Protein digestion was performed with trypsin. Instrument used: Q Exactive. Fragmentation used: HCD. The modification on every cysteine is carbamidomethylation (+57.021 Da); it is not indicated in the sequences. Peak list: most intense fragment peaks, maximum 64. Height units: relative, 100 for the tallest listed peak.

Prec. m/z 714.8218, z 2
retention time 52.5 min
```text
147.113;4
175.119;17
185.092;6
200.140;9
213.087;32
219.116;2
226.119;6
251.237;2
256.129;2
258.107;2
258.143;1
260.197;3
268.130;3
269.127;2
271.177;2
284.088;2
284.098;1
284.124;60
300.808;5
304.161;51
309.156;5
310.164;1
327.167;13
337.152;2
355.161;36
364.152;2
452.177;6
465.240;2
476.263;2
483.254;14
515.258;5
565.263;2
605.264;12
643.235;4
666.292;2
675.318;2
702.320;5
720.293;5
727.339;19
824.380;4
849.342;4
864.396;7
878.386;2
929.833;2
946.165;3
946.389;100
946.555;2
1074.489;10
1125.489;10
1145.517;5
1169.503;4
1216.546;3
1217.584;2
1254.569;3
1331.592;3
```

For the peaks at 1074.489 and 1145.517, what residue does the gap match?
gap=71.028; residue=alanine (A); residue mass=71.037

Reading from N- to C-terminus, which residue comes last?
That is arginine (R).

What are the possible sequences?
1. PDAAKPEDWDER - very high, 99%

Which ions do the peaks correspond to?
175.119 -> y1, 185.092 -> a2, 200.140 -> int(AK), 213.087 -> b2, 256.129 -> a3, 258.107 -> int(DAA), 271.177 -> int(AAK), 284.124 -> b3, 304.161 -> y2, 327.167 -> a4, 337.152 -> b4-H2O, 355.161 -> b4, 465.240 -> b5-H2O, 483.254 -> b5, 605.264 -> y4, 643.235 -> int(PEDWD), 666.292 -> y11++, 720.293 -> y5, 824.380 -> b8, 849.342 -> y6, 946.389 -> y7, 1074.489 -> y8, 1125.489 -> b10, 1145.517 -> y9, 1216.546 -> y10, 1331.592 -> y11

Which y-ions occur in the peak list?
y1, y2, y4, y5, y6, y7, y8, y9, y10 and y11.

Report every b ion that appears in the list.
b2, b3, b4, b5, b8 and b10.

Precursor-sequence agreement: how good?
m/z (calc) = 714.8231; error = -1.9 ppm.

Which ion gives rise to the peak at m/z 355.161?
The ion at m/z 355.161 is b4, corresponding to the first 4 residues (PDAA), charge 1+.